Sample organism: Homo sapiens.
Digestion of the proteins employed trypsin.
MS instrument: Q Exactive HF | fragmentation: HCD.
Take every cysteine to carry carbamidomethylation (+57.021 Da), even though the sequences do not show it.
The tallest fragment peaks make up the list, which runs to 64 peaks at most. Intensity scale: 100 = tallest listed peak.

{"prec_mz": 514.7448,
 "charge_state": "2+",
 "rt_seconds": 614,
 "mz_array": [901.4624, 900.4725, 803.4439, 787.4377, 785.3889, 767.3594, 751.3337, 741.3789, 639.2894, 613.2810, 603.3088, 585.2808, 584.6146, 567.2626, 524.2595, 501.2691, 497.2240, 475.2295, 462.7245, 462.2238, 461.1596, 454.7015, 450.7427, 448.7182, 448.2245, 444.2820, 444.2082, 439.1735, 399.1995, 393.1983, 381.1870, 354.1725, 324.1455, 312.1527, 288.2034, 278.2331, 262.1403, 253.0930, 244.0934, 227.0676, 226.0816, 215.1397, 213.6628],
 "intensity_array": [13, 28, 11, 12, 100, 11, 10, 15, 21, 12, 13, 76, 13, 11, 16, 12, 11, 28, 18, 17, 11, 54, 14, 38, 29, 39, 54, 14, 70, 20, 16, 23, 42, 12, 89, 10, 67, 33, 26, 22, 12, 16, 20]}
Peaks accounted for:
y2	262.1403
y3	399.1995
y4	585.2808
y5	785.3889
y5++	393.1983
b2	244.0934
b3	444.2082
b5	767.3594
y3-H2O	381.1870
y4-H2O	567.2626
y6-H2O++	448.2245
y6-NH3++	448.7182
b2-H2O	226.0816
b2-NH3	227.0676
int(HD)	253.0930
int(WH)	324.1455
int(WHD)	439.1735
int(K[Lactyl]WH)	524.2595
int(K[Lactyl]WHD)	639.2894
Rank 1: DQK[Lactyl]WHDK, probability 90%
Monoisotopic mass: 1027.4723 Da; Precursor mass error: +2.7 ppm; Matched intensity: 57%; Backbone bonds with an ion: 4 of 6; Organism: Homo sapiens; Neutral mass: 1027.475 Da; Residues the ladder does not order: D1-Q2, D6-K7